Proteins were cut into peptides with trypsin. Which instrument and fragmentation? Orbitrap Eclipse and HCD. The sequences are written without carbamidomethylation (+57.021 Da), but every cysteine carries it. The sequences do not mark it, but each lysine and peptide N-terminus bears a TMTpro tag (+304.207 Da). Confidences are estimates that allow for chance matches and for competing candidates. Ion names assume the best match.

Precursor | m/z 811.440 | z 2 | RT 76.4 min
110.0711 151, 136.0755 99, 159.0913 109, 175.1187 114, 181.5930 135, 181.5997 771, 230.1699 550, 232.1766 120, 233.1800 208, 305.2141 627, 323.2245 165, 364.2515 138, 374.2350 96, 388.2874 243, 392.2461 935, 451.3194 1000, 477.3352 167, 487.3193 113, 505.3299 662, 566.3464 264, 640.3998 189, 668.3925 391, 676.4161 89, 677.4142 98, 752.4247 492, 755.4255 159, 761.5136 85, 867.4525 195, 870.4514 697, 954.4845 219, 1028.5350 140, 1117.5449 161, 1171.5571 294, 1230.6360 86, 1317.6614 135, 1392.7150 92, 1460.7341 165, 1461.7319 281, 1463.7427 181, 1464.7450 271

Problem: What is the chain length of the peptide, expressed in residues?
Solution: Length: 8 residues.

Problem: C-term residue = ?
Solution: It is lysine (K).

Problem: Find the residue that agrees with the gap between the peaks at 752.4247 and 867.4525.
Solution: Measured gap 115.0278 versus residue mass 115.0269: a match to aspartate (D).

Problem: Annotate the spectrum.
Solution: 136.0755 = Y immonium, 159.0913 = W immonium, 305.2141 = whole tag, 364.2515 = a1, 392.2461 = b1, 451.3194 = y1, 477.3352 = a2, 487.3193 = b2-18, 505.3299 = b2, 566.3464 = y2, 640.3998 = a3, 668.3925 = b3, 752.4247 = y3, 755.4255 = b4, 867.4525 = y4, 870.4514 = b5, 954.4845 = y5, 1117.5449 = y6, 1171.5571 = b7, 1230.6360 = y7

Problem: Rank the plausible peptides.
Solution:
1. SLYSDWDK, very strong

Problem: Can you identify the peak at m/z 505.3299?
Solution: The signal at m/z 505.3299 corresponds to b2, namely the first 2 residues (SL), charge 1+.

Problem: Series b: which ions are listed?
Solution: b1, b2, b3, b4, b5 and b7.

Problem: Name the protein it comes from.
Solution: Selenium-binding protein 2 (Selenbp2, Q63836), residues 404 to 411.